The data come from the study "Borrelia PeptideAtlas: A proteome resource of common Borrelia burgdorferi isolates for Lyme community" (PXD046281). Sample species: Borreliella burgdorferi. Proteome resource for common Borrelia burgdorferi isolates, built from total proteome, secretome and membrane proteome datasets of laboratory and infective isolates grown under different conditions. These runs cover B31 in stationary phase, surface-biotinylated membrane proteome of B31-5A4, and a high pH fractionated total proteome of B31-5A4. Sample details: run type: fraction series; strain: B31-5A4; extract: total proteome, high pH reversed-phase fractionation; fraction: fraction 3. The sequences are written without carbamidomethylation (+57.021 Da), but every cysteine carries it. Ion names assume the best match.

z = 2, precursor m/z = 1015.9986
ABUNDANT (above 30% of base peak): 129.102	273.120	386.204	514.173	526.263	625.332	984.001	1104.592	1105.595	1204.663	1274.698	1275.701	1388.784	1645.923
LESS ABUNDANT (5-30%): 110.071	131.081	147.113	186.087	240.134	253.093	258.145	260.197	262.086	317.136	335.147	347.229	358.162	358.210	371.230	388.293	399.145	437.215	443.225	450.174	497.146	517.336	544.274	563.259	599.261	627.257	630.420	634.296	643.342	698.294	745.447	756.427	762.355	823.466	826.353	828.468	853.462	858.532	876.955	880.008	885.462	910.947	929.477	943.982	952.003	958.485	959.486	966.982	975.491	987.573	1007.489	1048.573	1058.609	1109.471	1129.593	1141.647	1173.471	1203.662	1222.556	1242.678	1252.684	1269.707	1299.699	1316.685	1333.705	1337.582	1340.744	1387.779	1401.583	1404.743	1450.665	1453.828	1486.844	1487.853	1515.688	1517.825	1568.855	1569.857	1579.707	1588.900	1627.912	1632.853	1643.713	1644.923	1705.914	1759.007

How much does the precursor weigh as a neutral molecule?
First m/z − 1.00728, then × 2: 2029.983 Da.

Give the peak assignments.
y1 147.113, y2 260.197, y3 388.293, y4 517.336, y5 630.420, y6 745.447, y7 858.532, y8 987.573, y9 1058.609, y11 1333.705, y12 1404.743, y13 1517.825, y14 1632.853, y15++ 885.462, b2 262.086, b3 399.145, b4 514.173, b5 627.257, b6 698.294, b7 826.353, b10 1173.471, b12 1401.583, b14 1643.713, y1-H2O 129.102, y10-CH4SO 1141.647, y11-CH4SO 1269.707, y11-NH3 1316.685, y12-CH4SO 1340.744, y13-CH4SO 1453.828, y14-CH4SO 1568.855, y15-CH4SO 1705.914, y15-CH4SO++ 853.462, y15-NH3++ 876.955, b3-CH4SO 335.147, b4-CH4SO 450.174, b4-NH3 497.146, b5-CH4SO 563.259, b6-CH4SO 634.296, b7-CH4SO 762.355, b10-CH4SO 1109.471, b11-CH4SO 1222.556, b12-CH4SO 1337.582, b13-CH4SO 1450.665, b14-CH4SO 1579.707, a5 599.261, precursor-CH4SO++ 984.001, precursor-NH3++ 1007.489, internal-EID 358.162, internal-LEK 371.230, internal-HDLA 437.215, immonium H 110.071, y14-CH4SO isotope 1569.857

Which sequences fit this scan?
#1 NM(ox)HDLAQM(ox)AEIDLEKIK, near certain

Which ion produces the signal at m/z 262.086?
m/z 262.086 represents b2, namely the first 2 residues (NM), charge 1+.

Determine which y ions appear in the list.
y1, y2, y3, y4, y5, y6, y7, y8, y9, y11, y12, y13, y14 and y15.

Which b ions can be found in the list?
b2, b3, b4, b5, b6, b7, b10, b12 and b14.

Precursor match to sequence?
With a calculated m/z of 1015.9979, the error comes to +0.7 ppm.